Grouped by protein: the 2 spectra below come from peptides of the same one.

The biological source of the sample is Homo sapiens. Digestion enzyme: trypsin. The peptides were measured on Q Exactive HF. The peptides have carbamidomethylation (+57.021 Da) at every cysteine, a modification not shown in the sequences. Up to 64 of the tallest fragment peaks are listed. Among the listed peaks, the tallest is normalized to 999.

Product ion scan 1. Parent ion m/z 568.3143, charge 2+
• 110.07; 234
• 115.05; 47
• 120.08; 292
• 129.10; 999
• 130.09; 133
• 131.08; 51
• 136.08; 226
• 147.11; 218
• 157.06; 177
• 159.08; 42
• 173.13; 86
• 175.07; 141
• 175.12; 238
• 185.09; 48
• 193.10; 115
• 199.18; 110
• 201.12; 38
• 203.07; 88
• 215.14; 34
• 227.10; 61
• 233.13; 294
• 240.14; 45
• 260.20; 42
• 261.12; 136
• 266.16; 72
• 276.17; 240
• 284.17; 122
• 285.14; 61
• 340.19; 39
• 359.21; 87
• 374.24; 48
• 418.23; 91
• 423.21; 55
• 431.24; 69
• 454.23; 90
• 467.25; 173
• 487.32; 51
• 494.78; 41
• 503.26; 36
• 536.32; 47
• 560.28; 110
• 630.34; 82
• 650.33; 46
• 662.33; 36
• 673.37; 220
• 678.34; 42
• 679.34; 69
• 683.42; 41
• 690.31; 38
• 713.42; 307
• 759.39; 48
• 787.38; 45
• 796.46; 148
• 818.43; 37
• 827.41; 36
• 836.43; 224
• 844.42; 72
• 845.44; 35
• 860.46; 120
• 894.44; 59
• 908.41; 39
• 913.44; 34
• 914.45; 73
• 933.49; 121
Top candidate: FKM(+15.99)PEINIK (99%)
Fragment assignments:
• 110.07; 234 n/a
• 115.05; 47 n/a
• 120.08; 292 imm(F)
• 129.10; 999 y1-H2O
• 130.09; 133 y1-NH3
• 131.08; 51 n/a
• 136.08; 226 n/a
• 147.11; 218 y1
• 157.06; 177 n/a
• 159.08; 42 n/a
• 173.13; 86 n/a
• 175.07; 141 n/a
• 175.12; 238 n/a
• 185.09; 48 n/a
• 193.10; 115 n/a
• 199.18; 110 n/a
• 201.12; 38 n/a
• 203.07; 88 n/a
• 215.14; 34 n/a
• 227.10; 61 n/a
• 233.13; 294 n/a
• 240.14; 45 n/a
• 260.20; 42 y2
• 261.12; 136 n/a
• 266.16; 72 n/a
• 276.17; 240 b2
• 284.17; 122 n/a
• 285.14; 61 n/a
• 340.19; 39 int PEI
• 359.21; 87 b3-CH4SO
• 374.24; 48 y3
• 418.23; 91 n/a
• 423.21; 55 b3
• 431.24; 69 n/a
• 454.23; 90 int PEIN
• 467.25; 173 n/a
• 487.32; 51 y4
• 494.78; 41 y8^2
• 503.26; 36 n/a
• 536.32; 47 n/a
• 560.28; 110 n/a
• 630.34; 82 n/a
• 650.33; 46 n/a
• 662.33; 36 n/a
• 673.37; 220 n/a
• 678.34; 42 n/a
• 679.34; 69 n/a
• 683.42; 41 n/a
• 690.31; 38 n/a
• 713.42; 307 y6
• 759.39; 48 n/a
• 787.38; 45 n/a
• 796.46; 148 y7-CH4SO
• 818.43; 37 n/a
• 827.41; 36 n/a
• 836.43; 224 n/a
• 844.42; 72 n/a
• 845.44; 35 n/a
• 860.46; 120 y7
• 894.44; 59 n/a
• 908.41; 39 n/a
• 913.44; 34 n/a
• 914.45; 73 n/a
• 933.49; 121 n/a

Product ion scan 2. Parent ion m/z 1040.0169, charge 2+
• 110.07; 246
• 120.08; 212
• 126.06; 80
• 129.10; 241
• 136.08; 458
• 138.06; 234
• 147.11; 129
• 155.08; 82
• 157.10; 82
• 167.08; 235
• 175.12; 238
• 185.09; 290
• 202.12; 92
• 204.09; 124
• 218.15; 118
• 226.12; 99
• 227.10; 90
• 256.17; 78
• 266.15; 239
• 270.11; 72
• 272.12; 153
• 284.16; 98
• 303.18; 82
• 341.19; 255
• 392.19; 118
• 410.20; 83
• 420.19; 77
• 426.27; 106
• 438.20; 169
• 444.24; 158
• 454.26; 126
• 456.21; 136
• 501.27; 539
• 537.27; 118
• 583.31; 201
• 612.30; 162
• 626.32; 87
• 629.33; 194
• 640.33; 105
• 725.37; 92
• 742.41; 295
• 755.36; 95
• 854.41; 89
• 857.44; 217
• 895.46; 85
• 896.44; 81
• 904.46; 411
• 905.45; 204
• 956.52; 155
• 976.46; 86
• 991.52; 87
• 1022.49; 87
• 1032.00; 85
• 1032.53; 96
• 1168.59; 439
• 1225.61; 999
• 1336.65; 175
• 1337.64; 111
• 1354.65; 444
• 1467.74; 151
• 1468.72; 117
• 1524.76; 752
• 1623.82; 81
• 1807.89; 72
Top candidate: GDVPSVGLEGPDVDLQGPEAK (99%)
Fragment assignments:
• 110.07; 246 n/a
• 120.08; 212 n/a
• 126.06; 80 n/a
• 129.10; 241 y1-H2O
• 136.08; 458 n/a
• 138.06; 234 n/a
• 147.11; 129 y1
• 155.08; 82 int GP
• 157.10; 82 int VG
• 167.08; 235 int PS-H2O
• 175.12; 238 n/a
• 185.09; 290 int PS
• 202.12; 92 n/a
• 204.09; 124 n/a
• 218.15; 118 y2
• 226.12; 99 n/a
• 227.10; 90 int PE
• 256.17; 78 n/a
• 266.15; 239 int VPS-H2O
• 270.11; 72 int GPD
• 272.12; 153 b3
• 284.16; 98 int VPS
• 303.18; 82 n/a
• 341.19; 255 n/a
• 392.19; 118 n/a
• 410.20; 83 n/a
• 420.19; 77 n/a
• 426.27; 106 n/a
• 438.20; 169 b5-H2O
• 444.24; 158 y4
• 454.26; 126 int PSVGL
• 456.21; 136 b5
• 501.27; 539 y5
• 537.27; 118 b6-H2O
• 583.31; 201 int PSVGLE
• 612.30; 162 b7
• 626.32; 87 n/a
• 629.33; 194 y6
• 640.33; 105 n/a
• 725.37; 92 n/a
• 742.41; 295 y7
• 755.36; 95 n/a
• 854.41; 89 b9
• 857.44; 217 y8
• 895.46; 85 y18-H2O^2
• 896.44; 81 n/a
• 904.46; 411 y18^2
• 905.45; 204 n/a
• 956.52; 155 y9
• 976.46; 86 n/a
• 991.52; 87 n/a
• 1022.49; 87 n/a
• 1032.00; 85 n/a
• 1032.53; 96 n/a
• 1168.59; 439 y11
• 1225.61; 999 y12
• 1336.65; 175 y13-H2O
• 1337.64; 111 b14
• 1354.65; 444 y13
• 1467.74; 151 y14
• 1468.72; 117 n/a
• 1524.76; 752 y15
• 1623.82; 81 y16
• 1807.89; 72 y18

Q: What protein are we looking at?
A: Neuroblast differentiation-associated protein AHNAK (AHNAK, Q09666).